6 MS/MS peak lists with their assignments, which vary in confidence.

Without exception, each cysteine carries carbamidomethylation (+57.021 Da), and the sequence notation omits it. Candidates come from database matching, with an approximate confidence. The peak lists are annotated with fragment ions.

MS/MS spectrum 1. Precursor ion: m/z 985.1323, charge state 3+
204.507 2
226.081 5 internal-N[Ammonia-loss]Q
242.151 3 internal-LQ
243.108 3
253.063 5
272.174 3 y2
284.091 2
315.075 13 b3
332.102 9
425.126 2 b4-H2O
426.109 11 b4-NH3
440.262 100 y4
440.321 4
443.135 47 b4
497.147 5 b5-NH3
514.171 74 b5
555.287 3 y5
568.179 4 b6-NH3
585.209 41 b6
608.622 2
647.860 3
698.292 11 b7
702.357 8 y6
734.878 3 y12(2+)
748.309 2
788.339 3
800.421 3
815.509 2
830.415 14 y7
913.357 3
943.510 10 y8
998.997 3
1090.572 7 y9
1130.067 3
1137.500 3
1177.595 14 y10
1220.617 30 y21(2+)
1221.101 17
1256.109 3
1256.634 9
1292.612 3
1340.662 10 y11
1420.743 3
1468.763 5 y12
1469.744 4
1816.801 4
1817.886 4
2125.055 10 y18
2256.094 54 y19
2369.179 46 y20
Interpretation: CGN[Ammonia-loss]QAAIMELDDALKYSFLQFDPAPR - tentative or CGNQ[Ammonia-loss]AAIMELDDALKYSFLQFDPAPR - doubtful
Too few site-determining ions to place the modification firmly.

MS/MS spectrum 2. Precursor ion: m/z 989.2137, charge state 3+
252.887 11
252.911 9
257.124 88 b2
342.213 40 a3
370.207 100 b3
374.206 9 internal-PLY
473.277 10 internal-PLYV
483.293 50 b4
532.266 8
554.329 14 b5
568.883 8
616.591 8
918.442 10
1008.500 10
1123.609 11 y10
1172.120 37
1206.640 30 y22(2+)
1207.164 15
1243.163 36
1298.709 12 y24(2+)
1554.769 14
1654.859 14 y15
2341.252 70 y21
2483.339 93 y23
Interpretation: [Carbamyl]-VNLIAAPLYVITTTTLDHEEGLNALIK - tentative

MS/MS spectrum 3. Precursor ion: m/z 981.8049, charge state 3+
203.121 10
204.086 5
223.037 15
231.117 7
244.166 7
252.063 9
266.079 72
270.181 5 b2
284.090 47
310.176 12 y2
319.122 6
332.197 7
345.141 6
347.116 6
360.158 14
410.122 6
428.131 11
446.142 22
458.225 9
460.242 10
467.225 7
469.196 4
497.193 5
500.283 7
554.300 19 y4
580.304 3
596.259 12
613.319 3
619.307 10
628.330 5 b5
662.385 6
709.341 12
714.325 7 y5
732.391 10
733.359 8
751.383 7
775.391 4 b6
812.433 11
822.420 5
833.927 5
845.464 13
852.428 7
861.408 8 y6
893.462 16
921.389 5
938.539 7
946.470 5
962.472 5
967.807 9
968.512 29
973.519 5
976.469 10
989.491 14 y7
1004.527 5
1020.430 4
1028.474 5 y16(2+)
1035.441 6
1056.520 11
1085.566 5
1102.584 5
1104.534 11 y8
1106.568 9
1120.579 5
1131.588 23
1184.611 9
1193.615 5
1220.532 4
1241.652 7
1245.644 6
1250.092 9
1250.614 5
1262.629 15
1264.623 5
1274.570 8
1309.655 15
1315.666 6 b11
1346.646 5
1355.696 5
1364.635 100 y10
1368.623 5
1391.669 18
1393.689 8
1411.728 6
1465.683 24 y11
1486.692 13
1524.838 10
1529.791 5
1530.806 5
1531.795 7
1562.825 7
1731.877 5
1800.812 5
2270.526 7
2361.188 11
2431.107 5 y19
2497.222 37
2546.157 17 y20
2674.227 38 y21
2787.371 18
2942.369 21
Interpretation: [Carbamyl]-LIKDDFLQQNGYTPYDKFCPFYK - fairly confident
Mass error: -0.7 ppm
Taxon: Nematostella vectensis

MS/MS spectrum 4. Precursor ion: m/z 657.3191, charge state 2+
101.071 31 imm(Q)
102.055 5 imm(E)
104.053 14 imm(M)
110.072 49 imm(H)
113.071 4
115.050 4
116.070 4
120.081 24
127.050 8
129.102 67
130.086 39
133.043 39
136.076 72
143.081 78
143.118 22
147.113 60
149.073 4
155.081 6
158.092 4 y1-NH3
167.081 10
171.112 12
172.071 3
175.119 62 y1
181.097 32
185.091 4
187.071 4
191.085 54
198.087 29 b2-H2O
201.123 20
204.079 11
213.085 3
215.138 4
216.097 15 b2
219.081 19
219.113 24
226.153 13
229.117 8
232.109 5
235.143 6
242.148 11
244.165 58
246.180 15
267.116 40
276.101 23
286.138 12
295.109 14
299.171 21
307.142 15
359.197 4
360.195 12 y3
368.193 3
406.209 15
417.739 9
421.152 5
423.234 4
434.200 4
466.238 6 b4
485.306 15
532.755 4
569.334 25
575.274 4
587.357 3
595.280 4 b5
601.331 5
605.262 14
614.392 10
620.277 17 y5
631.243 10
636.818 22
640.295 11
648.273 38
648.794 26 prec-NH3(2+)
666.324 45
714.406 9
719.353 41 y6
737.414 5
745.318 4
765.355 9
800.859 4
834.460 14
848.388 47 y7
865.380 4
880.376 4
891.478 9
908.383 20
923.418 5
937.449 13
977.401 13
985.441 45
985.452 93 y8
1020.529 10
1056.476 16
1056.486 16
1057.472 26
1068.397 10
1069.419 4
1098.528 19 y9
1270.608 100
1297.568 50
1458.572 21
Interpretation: [Carbamyl]-TAIHEVMEQGR - leaning

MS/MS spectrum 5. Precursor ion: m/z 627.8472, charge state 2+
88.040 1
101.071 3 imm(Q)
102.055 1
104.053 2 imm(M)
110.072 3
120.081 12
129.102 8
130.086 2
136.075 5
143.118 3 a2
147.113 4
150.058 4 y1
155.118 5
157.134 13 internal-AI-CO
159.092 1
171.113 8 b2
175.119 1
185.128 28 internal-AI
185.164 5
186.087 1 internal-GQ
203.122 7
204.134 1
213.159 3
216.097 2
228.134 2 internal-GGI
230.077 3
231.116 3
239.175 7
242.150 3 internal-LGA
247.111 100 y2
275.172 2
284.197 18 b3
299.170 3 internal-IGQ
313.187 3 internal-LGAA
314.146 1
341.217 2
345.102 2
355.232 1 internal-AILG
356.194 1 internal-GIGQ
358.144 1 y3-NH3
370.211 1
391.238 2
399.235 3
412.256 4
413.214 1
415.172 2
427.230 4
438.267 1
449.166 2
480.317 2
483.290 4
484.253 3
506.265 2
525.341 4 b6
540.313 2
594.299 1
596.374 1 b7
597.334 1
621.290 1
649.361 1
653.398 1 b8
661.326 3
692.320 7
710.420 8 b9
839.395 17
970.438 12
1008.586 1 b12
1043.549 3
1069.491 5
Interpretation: VAILGAAGGIGQPM - confident
Mass error: -0.3 ppm
Taxon: Nematostella vectensis

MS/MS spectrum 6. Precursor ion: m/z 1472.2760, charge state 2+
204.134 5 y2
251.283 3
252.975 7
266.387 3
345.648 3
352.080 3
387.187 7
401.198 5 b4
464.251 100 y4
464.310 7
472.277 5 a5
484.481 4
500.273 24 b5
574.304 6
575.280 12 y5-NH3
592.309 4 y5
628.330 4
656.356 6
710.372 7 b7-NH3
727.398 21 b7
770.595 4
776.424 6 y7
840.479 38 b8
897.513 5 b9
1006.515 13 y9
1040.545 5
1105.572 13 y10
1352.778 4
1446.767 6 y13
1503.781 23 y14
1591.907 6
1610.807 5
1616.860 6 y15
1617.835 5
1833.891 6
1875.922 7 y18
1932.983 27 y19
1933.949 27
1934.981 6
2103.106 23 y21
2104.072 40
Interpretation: AITDVINIGIGGSDLGPLMVTEALQPYGK as its M+1 isotope - confident
Taxon: Nematostella vectensis

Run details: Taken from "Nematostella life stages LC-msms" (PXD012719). The sample originates from Nematostella vectensis. The sample was digested using trypsin. Acquisition instrument: Q Exactive. Where isotope peaks gave a fragment's charge, it was converted to its singly charged m/z.